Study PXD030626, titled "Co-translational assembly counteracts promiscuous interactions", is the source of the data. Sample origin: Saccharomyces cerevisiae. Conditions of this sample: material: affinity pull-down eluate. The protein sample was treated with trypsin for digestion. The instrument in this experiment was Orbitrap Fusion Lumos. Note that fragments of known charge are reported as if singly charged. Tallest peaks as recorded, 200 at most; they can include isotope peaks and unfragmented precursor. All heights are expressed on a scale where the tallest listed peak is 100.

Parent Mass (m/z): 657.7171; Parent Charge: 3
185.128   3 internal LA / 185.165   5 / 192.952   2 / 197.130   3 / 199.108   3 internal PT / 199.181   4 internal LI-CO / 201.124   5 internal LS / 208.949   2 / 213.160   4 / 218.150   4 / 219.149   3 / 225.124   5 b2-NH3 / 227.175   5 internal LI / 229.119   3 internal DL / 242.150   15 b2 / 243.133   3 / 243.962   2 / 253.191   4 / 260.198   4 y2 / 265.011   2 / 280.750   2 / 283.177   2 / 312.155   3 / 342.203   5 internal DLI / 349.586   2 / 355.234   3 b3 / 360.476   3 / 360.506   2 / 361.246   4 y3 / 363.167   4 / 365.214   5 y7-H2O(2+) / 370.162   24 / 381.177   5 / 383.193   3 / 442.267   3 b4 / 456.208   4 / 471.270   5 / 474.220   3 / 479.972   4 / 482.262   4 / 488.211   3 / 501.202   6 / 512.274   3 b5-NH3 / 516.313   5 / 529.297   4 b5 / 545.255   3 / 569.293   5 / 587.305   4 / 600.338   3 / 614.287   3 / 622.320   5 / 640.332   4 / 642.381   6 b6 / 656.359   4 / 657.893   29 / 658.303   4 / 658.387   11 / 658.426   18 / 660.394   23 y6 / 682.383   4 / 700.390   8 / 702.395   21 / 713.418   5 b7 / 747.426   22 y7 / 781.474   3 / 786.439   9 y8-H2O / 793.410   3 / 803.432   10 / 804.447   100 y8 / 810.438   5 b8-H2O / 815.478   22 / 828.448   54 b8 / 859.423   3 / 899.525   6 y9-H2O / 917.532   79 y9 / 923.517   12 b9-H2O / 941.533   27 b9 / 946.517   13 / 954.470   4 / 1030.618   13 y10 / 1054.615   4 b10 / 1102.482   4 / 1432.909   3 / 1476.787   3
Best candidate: IQLSSLADLILGSPTTTIK [near certain]
Modifications: none; Molecular formula: C88H155N21O29; Precursor mass error: -0.2 ppm; Explained intensity: 58%; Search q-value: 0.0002; Protein's organism: Saccharomyces cerevisiae; Precursor neutral mass: 1970.129 Da; Residues the ladder does not order: I1-Q2, P14-T16, I18-K19